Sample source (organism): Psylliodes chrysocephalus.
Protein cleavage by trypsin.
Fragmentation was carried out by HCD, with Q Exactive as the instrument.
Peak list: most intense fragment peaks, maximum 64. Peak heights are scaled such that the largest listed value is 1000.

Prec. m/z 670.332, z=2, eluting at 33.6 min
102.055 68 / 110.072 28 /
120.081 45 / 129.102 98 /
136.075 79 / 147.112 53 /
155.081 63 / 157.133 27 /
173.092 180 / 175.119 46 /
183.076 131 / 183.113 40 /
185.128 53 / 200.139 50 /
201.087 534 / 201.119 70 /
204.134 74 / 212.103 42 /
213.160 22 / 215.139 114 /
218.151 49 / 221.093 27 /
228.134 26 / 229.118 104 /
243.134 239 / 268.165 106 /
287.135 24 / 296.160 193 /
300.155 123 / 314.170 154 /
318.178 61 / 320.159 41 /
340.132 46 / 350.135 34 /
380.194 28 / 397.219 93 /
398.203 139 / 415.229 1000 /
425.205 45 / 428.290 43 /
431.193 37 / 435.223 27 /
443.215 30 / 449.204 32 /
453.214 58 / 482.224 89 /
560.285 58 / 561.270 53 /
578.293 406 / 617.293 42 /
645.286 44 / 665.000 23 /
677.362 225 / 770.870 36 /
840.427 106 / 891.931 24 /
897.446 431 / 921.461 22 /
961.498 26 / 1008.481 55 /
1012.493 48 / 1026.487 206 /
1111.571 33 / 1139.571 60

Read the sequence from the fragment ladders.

A precursor at m/z 670.332 with charge 2+ means a neutral mass of 1338.649 Da.

y ladder, starting at 19.018 for water plus a proton, read from the C-terminus:
y1 147.112: +128.094 = K
y2 204.134: +57.022 = G
y3 318.178: +114.044 = N
y4 415.229: +97.051 = P
y5 578.293: +163.064 = Y
y6 677.362: +99.069 = V
y7 840.427: +163.065 = Y
y8 897.446: +57.019 = G
y9 1026.487: +129.041 = E
y10 1139.571: +113.084 = L/I
Step from the last y ion to MH+: 200.09 = a gap, perhaps A + E

We read the b series from the N-terminus, starting from a proton (1.007):
b2 201.087: +200.080 = a gap, perhaps A + E
b3 314.170: +113.083 = L/I
b4 443.215: +129.045 = E

Combined: <200.080>LEGYVYPNGK. These steps give only the mass of each gap. Leu and Ile weigh the same, so both are written L.

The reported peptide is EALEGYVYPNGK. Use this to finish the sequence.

200.080 Da is EA, whose residues add up to 200.080.
Peptide mass: 1338.646 Da (calculated).

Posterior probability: 99%
Annotated peaks: {"a1": 102.06, "y1-H2O": 129.10, "imm(Y)": 136.08, "y1": 147.11, "AL-CO internal": 157.13, "a2": 173.09, "b2-H2O": 183.08, "AL internal": 185.13, "b2": 201.09, "y2": 204.13, "PN internal": 212.10, "LE-CO internal": 215.14, "GY internal": 221.09, "LE internal": 243.13, "b3-H2O": 296.16, "LEG internal": 300.16, "b3": 314.17, "y3": 318.18, "GYV internal": 320.16, "EGY internal": 350.14, "y4-H2O": 397.22, "y4-NH3": 398.20, "y4": 415.23, "b4-H2O": 425.21, "b4": 443.22, "EGYV internal": 449.20, "b5-H2O": 482.22, "y5-NH3": 561.27, "y5": 578.29, "b6-H2O": 645.29, "y6": 677.36, "y7": 840.43, "y8": 897.45, "y9-H2O": 1008.48, "y9": 1026.49, "y10": 1139.57}